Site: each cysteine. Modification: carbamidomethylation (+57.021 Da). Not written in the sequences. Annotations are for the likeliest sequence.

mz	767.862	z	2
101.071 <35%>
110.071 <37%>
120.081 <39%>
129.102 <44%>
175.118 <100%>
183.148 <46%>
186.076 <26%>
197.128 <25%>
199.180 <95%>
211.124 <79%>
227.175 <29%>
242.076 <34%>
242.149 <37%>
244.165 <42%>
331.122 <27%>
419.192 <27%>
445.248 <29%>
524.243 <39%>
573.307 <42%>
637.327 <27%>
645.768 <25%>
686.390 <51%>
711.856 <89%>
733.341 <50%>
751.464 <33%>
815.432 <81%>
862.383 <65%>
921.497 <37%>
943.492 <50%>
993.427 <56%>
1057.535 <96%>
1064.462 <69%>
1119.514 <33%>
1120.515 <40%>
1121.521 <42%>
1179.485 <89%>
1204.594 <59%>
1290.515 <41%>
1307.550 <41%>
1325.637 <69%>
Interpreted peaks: 175.12: y1, 445.25: y4, 573.31: y5, 686.39: y6, 815.43: y7, 943.49: y8, 1057.54: y9, 1204.59: y10, 331.12: b4, 242.08: b3-H2O, 101.07: immonium Q, 120.08: immonium F
ID: DGSAFNQELQAAQR
Conf.: 99%
Calculated monoisotopic mass: 1533.7172 Da; Bond coverage: 8 of 13; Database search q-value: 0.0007; Protein: Serine/arginine repetitive matrix protein 2-like isoform X1 (LOC116295916, A0A6P8HTK8); Measured neutral mass: 1533.709 Da; Order not fixed by the main ion series: D1-A4, A11-Q13

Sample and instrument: The sample was obtained from Actinia fragacea. Experimental condition: material: nematocysts; extract: SDT buffer protein extract, trypsin digest. Enzyme used for proteolysis: trypsin. The experiment used Q Exactive HF as its mass spectrometer.